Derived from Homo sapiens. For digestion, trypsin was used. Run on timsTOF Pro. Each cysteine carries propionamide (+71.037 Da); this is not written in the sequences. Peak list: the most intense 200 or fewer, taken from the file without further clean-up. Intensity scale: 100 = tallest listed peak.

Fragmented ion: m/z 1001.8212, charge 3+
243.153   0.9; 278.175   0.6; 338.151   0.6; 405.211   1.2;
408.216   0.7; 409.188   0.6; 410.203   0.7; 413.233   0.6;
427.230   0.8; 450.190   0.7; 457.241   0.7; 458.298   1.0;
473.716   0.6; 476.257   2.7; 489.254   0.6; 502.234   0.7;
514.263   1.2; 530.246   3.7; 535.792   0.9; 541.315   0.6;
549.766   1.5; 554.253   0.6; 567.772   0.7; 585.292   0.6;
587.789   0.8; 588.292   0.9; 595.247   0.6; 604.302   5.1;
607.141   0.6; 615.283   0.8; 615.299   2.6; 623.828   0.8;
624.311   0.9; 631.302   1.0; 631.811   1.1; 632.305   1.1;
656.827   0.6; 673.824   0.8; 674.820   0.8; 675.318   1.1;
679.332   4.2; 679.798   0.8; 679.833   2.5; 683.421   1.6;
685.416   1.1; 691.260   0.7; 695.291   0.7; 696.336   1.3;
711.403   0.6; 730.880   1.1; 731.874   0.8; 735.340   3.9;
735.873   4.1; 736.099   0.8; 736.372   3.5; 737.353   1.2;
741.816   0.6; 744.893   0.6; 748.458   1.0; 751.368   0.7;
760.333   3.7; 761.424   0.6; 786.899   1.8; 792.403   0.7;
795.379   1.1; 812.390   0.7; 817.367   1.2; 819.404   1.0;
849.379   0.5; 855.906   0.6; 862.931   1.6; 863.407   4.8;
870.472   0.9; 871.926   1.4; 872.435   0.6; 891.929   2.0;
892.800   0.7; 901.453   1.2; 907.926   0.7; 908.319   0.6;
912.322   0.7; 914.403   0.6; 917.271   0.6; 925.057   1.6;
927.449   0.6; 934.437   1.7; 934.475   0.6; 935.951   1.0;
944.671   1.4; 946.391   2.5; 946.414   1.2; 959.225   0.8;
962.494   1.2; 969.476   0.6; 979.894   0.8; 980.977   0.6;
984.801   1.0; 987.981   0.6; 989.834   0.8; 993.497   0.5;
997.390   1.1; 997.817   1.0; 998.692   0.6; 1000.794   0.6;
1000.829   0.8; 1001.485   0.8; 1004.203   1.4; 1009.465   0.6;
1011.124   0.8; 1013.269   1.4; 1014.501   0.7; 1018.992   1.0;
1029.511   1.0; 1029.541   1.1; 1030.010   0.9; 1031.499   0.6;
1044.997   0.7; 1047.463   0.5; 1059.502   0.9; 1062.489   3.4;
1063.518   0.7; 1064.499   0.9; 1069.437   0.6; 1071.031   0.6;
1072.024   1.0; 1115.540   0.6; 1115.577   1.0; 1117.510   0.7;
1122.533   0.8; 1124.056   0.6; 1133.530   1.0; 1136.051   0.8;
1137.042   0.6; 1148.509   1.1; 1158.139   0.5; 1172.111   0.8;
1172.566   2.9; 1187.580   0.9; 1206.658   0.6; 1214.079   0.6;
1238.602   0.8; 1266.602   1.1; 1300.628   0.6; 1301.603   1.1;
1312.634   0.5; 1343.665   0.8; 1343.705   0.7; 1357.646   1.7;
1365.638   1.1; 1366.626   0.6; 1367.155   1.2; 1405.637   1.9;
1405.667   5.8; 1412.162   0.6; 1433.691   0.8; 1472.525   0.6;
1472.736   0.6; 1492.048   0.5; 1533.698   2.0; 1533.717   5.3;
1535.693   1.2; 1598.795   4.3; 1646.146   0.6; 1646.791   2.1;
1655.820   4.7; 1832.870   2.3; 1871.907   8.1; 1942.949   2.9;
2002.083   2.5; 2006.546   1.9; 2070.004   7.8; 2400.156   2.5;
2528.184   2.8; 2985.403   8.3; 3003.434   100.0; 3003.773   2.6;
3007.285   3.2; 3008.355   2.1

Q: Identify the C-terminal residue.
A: The residue is arginine (R).

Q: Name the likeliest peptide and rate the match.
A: HHQEEVGELLGQIQGSGAAQAQMQAETR
Assignment confidence: 99%

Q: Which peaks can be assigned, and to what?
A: 405.211 (y3), 409.188 (b7 2+), 427.230 (GQIQ internal), 530.246 (b9 2+), 604.302 (y5), 615.299 (b11 2+), 631.302 (y12 2+), 674.820 (y13 2+), 675.318 (y13 2+ isotope), 679.332 (b12 2+), 679.833 (b12 2+ isotope), 735.340 (y6), 735.873 (b13 2+), 736.372 (b13 2+ isotope), 760.333 (b6), 817.367 (b7), 819.404 (b15-H2O 2+), 862.931 (b16-H2O 2+), 863.407 (y7), 871.926 (b16 2+), 872.435 (b16 2+ isotope), 891.929 (b17-NH3 2+), 907.926 (y18-NH3 2+), 927.449 (b18-NH3 2+), 934.437 (y8), 935.951 (b18 2+), 946.391 (b8), 1029.511 (y20 2+), 1030.010 (y20 2+ isotope), 1059.502 (b9), 1062.489 (y9), 1071.031 (b21 2+), 1115.540 (y10-H2O), 1122.533 (y22 2+), 1133.530 (y10), 1172.111 (y23 2+), 1172.566 (b10), 1357.646 (b12), 1405.637 (y14), 1433.691 (y27 2+), 1533.717 (y15), 1598.795 (b14), 1646.791 (y16), 1655.820 (b15), 2070.004 (b20), 2400.156 (b23), 2528.184 (b24), 3003.434 (precursor)

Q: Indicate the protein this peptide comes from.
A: Neurofilament heavy polypeptide (NEFH, P12036), residues 233 to 260.

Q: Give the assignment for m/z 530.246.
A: The peak at m/z 530.246 is assigned to b9 2+, which represents the first 9 residues (HHQEEVGEL), charge 2+.

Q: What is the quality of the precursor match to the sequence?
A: +5.1 ppm, based on a calculated m/z of 1001.8161.

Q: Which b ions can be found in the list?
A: b6, b7, b8, b9, b10, b11, b12, b13, b14, b15, b16, b18, b20, b21, b23 and b24.